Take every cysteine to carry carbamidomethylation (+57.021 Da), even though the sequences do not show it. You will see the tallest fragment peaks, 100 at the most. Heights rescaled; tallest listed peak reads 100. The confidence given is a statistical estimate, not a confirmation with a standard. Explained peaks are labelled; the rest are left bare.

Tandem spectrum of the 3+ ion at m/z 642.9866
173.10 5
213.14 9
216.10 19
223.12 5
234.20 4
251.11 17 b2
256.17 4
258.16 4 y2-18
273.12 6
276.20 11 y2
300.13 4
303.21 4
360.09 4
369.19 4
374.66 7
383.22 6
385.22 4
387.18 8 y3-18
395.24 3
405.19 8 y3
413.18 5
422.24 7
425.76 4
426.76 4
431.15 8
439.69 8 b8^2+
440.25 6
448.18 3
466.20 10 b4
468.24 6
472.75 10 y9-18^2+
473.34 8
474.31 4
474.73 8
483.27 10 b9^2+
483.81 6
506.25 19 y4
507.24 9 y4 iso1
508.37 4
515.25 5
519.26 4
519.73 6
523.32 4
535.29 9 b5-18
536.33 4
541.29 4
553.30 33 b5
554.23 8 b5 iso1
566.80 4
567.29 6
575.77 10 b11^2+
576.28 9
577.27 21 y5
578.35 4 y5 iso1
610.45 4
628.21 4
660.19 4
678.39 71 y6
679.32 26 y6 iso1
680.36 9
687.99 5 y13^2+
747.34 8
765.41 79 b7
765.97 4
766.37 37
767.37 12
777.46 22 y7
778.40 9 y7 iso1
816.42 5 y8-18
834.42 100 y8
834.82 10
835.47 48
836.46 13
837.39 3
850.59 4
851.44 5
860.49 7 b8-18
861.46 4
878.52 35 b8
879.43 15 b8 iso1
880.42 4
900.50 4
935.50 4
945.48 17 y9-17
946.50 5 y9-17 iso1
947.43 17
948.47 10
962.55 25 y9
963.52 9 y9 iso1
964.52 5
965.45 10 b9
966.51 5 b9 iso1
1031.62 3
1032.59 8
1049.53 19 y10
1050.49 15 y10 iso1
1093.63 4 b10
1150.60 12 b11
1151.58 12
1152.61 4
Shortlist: {"LHSQSPDISQGVTATEEK": "99%"}
PTMs: none
Molecular formula: C80H131N23O32
Theoretical neutral mass: 1925.9330 Da
Mass error: +2.6 ppm
Bond coverage: 13 of 17
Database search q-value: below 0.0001
Protein: Methionine adenosyltransferase (Nmar_0085, A9A124)
Taxon: Nitrosopumilus maritimus
Neutral mass: 1925.938 Da
Order taken from the database: L1-H2, S3-Q4, P6-D7, E17-K18

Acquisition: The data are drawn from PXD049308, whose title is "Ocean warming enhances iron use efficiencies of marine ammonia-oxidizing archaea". The sample originates from Nitrosopumilus maritimus SCM1. The study asks how growth temperature and iron availability interact to shape iron requirements and iron use efficiency in the marine ammonia-oxidizing archaeon Nitrosopumilus maritimus SCM1. Cultures were grown at 23, 27 and 32 °C under low-iron (250 nM) and high-iron (1.25 µM) conditions, and whole-cell proteomes were compared. The sample: strain: SCM1; material: whole cells; medium: trace metal clean medium with 1 mM ammonia. The digesting enzyme was trypsin. Run on Orbitrap Fusion. MS2 resolution: low (0.5 m/z tolerance).